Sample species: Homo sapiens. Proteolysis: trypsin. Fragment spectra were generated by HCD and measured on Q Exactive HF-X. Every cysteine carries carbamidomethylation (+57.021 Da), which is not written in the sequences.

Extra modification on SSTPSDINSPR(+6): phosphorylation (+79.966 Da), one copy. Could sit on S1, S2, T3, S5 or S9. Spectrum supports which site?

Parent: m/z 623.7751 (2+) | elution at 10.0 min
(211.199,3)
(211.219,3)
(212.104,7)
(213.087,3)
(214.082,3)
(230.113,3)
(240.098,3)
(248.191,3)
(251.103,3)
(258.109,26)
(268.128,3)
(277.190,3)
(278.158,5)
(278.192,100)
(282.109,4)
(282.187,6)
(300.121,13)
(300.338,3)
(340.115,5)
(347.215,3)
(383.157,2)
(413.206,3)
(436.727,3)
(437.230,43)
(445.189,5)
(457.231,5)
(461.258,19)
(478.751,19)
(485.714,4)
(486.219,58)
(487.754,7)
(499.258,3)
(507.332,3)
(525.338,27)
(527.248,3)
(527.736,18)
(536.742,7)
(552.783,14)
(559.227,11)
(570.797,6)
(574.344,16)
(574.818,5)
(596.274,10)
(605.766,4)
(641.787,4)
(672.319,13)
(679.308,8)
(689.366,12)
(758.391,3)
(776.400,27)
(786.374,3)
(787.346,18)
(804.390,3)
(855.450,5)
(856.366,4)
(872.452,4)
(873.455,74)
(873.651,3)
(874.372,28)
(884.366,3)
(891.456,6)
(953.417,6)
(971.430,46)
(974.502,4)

The evidence from y3 at 445.189, y5 at 672.319 and y6 at 787.346 fits S9 and not S5. Checked against y8^2 at 486.219, y7 at 874.372 and y8 at 971.430: S9 fits, no fit for T3. It is S9, and not S2, that fits y8^2 at 486.219, y7 at 874.372 and y8 at 971.430. S9 bears the modification, and the peptide is SSTPSDINS(ph)PR(+6).

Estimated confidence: 0.99
Annotated peaks: 278.192 y2, 445.189 y3, 672.319 y5, 787.346 y6, 874.372 y7, 971.430 y8, 486.219 y8^2, 536.742 y9^2, 347.215 y3-H3PO4, 461.258 y4-H3PO4, 574.344 y5-H3PO4, 689.366 y6-H3PO4, 776.400 y7-H3PO4, 856.366 y7-H2O, 873.455 y8-H3PO4, 953.417 y8-H2O, 437.230 y8-H3PO4^2, 974.502 y9-H3PO4, 487.754 y9-H3PO4^2, 527.736 y9-H2O^2, 258.109 b3-H2O, 282.109 int PSD-H2O, 300.121 int PSD, 413.206 int PSDI, 527.248 int PSDIN